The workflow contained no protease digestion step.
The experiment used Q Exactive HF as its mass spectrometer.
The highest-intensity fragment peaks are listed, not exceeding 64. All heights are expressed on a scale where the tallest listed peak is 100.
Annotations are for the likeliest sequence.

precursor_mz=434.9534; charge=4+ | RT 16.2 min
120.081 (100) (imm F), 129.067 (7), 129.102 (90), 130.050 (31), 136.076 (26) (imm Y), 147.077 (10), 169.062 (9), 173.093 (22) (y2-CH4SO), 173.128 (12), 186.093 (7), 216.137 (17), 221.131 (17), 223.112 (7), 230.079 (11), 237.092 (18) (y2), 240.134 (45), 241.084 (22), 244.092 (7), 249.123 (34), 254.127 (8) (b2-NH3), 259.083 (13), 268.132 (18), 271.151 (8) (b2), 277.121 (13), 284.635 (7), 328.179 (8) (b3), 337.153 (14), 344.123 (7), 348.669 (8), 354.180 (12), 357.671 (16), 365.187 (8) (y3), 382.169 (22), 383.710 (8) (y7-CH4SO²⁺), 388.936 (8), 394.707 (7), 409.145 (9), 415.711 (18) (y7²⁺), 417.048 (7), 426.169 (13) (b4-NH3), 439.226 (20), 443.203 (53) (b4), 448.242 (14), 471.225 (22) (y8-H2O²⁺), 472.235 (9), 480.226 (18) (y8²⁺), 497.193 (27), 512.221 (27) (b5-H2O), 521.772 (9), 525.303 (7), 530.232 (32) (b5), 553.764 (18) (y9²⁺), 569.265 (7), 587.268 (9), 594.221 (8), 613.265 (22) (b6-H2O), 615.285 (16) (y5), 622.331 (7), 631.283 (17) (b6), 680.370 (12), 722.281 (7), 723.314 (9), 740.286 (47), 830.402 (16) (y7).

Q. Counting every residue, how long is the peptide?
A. 15 residues long.

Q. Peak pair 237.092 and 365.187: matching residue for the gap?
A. The peaks are 128.095 apart, matching lysine (K) with residue mass 128.095.

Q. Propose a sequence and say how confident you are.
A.
* NRGDSTFESKSYKM(ox)A - 99%

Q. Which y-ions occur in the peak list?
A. y2, y3, y5, y7, y8 and y9.